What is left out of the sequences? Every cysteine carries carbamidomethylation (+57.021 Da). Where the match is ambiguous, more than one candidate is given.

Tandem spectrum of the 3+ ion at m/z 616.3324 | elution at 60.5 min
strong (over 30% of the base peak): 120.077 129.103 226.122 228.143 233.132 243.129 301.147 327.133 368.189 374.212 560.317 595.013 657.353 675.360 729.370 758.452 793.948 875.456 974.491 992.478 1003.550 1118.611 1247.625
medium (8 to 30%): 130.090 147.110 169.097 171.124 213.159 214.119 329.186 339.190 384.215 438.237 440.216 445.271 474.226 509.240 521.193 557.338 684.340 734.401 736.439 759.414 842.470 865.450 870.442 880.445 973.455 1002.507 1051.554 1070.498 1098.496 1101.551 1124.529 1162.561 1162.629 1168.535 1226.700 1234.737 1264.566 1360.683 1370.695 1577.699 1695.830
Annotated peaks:
m/z 147.110: y1
m/z 445.271: y4
m/z 875.456: y8
m/z 438.237: y8^2
m/z 1003.550: y9
m/z 1247.625: y11
m/z 793.948: y14^2
m/z 374.212: b3
m/z 129.103: y1-H2O
m/z 1101.551: y10-NH3
m/z 233.132: a2
Call: M[+15.9949]IIIIEDKPAFDNALK [90%]
PTMs: oxidation on M1; Monoisotopic mass: 1845.9910 Da; Precursor mass error: -8.5 ppm; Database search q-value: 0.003; Source protein: Thioredoxin (txnb, A0A8C2HF34); Order not fixed by the main ion series: M1-I2, E6-D7, P9-D12, N13-L15

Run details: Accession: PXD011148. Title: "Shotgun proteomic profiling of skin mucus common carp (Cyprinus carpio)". The material is from Cyprinus carpio. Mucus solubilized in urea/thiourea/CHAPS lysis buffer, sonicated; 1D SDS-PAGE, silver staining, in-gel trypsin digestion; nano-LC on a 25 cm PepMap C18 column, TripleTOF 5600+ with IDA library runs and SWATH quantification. Sample conditions: material: skin mucus; treatment: Ichthyophthirius multifiliis exposure by cohabitation; time: 9 days post-exposure; group: exposed 9 days. Digestion protease: trypsin. Mass spectrometer: TripleTOF 5600.